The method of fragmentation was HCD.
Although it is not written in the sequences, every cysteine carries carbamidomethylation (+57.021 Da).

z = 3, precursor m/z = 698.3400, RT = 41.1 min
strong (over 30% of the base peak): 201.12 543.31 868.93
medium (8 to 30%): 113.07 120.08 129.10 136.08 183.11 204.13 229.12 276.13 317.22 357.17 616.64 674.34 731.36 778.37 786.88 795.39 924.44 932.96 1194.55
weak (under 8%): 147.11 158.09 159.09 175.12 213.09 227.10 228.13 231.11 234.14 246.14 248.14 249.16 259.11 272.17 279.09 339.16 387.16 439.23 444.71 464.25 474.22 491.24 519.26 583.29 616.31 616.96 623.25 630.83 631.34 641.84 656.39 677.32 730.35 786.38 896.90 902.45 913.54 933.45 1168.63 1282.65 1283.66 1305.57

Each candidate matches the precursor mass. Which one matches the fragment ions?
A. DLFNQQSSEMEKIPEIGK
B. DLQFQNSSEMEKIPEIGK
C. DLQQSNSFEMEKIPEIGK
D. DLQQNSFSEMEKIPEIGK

B
b and y ions matched in the spectrum: 10 for A, 14 for B, 10 for C and 11 for D.

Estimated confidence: highly likely
Ion assignments: imm(F) (120.08), y1-H2O (129.10), y1 (147.11), a2 (201.12), y2 (204.13), internal PE (227.10), b2 (229.12), internal QF-CO (248.14), internal QF (276.13), y3 (317.22), b3-H2O (339.16), b3 (357.17), y5 (543.31), y11^2+ (630.83), y6 (656.39), y12^2+ (674.34), y13^2+ (731.36), y14-H2O^2+ (786.38), y14-NH3^2+ (786.88), y14^2+ (795.39), y15^2+ (868.93), y8 (913.54), y16-NH3^2+ (924.44), y16^2+ (932.96)